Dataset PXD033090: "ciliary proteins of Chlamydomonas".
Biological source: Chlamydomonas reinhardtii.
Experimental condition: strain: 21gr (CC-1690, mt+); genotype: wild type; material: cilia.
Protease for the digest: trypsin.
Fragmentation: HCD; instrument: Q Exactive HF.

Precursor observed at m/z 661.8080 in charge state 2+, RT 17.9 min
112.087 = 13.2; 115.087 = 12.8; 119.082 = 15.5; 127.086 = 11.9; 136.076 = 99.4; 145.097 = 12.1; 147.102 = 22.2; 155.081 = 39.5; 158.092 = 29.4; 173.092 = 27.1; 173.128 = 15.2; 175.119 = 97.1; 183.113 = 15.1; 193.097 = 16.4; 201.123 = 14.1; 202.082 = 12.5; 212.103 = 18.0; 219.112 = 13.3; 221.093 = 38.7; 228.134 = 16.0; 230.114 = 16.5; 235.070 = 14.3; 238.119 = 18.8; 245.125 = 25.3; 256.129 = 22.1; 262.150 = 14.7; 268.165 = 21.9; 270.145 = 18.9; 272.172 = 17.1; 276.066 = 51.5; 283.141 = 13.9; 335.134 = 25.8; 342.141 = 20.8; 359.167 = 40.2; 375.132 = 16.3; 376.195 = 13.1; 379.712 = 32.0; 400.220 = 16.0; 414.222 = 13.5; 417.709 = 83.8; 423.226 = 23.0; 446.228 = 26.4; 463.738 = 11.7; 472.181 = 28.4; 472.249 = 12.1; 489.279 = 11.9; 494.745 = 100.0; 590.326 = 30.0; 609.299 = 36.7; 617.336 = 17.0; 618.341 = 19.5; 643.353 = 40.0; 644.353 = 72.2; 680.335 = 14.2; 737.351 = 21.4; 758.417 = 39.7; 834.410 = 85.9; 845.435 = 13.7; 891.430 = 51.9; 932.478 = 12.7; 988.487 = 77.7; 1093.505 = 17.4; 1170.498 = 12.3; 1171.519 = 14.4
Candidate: YGNPGPGAYSSPR
Match probability: 90%
Molecular formula: C58H83N17O19
Theoretical neutral mass: 1321.6051 Da
Error: -2.8 ppm
Matched intensity: 50%
Backbone bonds with an ion: 9 of 12
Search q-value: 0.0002
Protein match: Uncharacterized protein (CHLRE_12g517050v5, A8J6A9)
Organism: Chlamydomonas reinhardtii
Peak annotations:
immonium R-NH3 112.087
int PG-CO 127.086
immonium Y 136.076
int PG 155.081
y1-NH3 158.092
y1 175.119
a2 193.097
int NP 212.103
b2 221.093
y2 272.172
int GPGA 283.141
b3 335.134
y8^2 417.709
b5-NH3 472.181
y10^2 494.745
y5 609.299
y6 680.335
y7 737.351
y8 834.410
y9 891.430
y10 988.487